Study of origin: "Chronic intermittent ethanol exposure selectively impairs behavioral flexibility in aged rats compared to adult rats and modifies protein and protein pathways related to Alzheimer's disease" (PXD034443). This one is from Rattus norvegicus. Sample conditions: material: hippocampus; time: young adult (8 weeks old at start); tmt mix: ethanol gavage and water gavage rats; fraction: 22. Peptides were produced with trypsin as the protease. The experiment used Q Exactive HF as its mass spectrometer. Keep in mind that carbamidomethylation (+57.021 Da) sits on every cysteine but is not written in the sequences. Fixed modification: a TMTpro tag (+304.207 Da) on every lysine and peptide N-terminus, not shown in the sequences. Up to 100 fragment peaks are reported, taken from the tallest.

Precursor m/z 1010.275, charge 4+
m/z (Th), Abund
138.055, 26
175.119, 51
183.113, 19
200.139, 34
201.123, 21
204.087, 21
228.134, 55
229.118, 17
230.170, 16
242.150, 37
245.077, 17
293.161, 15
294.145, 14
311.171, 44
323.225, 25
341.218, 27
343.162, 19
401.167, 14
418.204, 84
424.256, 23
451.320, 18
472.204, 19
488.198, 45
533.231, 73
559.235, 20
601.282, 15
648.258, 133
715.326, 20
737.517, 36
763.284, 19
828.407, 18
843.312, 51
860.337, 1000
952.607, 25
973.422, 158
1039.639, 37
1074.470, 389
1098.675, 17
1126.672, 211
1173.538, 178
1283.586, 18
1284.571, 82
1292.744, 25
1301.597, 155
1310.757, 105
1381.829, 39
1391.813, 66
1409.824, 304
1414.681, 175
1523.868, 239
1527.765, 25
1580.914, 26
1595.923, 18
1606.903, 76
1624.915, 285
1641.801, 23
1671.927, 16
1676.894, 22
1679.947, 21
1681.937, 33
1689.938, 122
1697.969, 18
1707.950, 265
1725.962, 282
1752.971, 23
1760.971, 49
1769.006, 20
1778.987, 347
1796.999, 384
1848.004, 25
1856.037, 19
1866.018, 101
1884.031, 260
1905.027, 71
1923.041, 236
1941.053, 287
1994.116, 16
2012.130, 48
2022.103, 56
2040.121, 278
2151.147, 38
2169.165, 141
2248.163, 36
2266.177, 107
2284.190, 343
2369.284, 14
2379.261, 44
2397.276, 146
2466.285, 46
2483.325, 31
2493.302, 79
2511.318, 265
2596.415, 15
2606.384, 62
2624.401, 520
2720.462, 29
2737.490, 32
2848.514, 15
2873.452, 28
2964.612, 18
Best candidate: KTNSSPSVNTTASGVEDLNIIQVTIPDDDNER
Certainty: 99%
Modifications: only the fixed ones
Calculated mass: 4037.0686 Da
Bonds covered: 28 of 31
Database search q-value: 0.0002
Source protein: General transcription factor II-I (Gtf2i, Q5U2Y1)
Protein positions: 808-839
Measured neutral mass: 4037.071 Da
Stretches of unproven order: T2-N3, P6-S7, N30-E31
Fragment annotation: 175.12 (y1), 418.20 (y3), 533.23 (y4), 648.26 (y5), 763.28 (y6), 860.34 (y7), 973.42 (y8), 1074.47 (y9), 1173.54 (y10), 1301.60 (y11), 1414.68 (y12), 1527.77 (y13), 1641.80 (y14), 737.52 (b1), 952.61 (b3), 1039.64 (b4), 1126.67 (b5), 1310.76 (b7), 1409.82 (b8), 1523.87 (b9), 1624.92 (b10), 1725.96 (b11), 1797.00 (b12), 1884.03 (b13), 1941.05 (b14), 2040.12 (b15), 2169.17 (b16), 2284.19 (b17), 2397.28 (b18), 2511.32 (b19), 2624.40 (b20), 2737.49 (b21), 2964.61 (b23), 843.31 (y7-NH3), 1283.59 (y11-H2O), 1284.57 (y11-NH3), 1292.74 (b7-H2O), 1391.81 (b8-H2O), 1606.90 (b10-H2O), 1707.95 (b11-H2O), 1778.99 (b12-H2O), 1866.02 (b13-H2O), 1923.04 (b14-H2O), 2022.10 (b15-H2O), 2151.15 (b16-H2O), 2266.18 (b17-H2O), 2379.26 (b18-H2O), 2493.30 (b19-H2O), 2606.38 (b20-H2O), 2720.46 (b21-NH3), 2848.51 (b22-NH3), 1098.68 (a5), 1381.83 (a8), 1697.97 (a11), 1769.01 (a12), 1856.04 (a13), 2012.13 (a15), 2369.28 (a18), 2483.33 (a19), 2596.42 (a20), 183.11 (int VT-H2O), 200.14 (int LN-CO), 201.12 (int VT), 228.13 (int LN), 229.12 (int VE), 242.15 (int IQ), 245.08 (int ED), 341.22 (int LNI), 343.16 (int DLN), 401.17 (int GVED), 472.20 (int EDLN)